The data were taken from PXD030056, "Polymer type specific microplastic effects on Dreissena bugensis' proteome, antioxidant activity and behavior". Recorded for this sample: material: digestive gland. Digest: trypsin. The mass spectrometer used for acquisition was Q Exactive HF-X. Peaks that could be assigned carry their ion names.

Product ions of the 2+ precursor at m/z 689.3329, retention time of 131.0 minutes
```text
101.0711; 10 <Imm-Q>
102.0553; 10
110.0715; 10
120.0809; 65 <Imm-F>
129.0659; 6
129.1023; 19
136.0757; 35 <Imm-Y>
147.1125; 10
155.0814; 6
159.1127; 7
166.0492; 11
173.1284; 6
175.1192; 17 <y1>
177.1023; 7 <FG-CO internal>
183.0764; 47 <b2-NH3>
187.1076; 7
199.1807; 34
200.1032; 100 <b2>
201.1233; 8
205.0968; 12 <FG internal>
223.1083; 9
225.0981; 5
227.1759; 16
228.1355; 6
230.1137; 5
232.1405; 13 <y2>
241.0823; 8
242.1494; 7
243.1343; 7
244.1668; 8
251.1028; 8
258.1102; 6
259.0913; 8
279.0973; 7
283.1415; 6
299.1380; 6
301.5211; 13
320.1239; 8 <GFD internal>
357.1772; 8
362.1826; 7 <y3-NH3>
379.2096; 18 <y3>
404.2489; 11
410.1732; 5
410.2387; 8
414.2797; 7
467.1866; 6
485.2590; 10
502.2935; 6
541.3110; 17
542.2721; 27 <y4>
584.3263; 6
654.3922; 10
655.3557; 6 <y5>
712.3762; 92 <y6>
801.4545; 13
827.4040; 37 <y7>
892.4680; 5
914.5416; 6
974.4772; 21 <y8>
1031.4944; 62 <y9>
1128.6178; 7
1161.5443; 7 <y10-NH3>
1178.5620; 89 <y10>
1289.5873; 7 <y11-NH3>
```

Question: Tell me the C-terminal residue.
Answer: It is arginine (R).

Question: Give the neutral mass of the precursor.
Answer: The neutral mass is 1376.651 Da, from (m/z − 1.00728) × 2.

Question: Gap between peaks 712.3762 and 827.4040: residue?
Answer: The peaks are 115.0278 apart, matching aspartate (D) with residue mass 115.0269.

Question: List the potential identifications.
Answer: AQFGFDGLYFGR
Confidence in the match: 99%
Other candidates: -

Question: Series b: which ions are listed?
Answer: b2.

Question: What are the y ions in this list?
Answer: y1, y2, y3, y4, y5, y6, y7, y8, y9 and y10.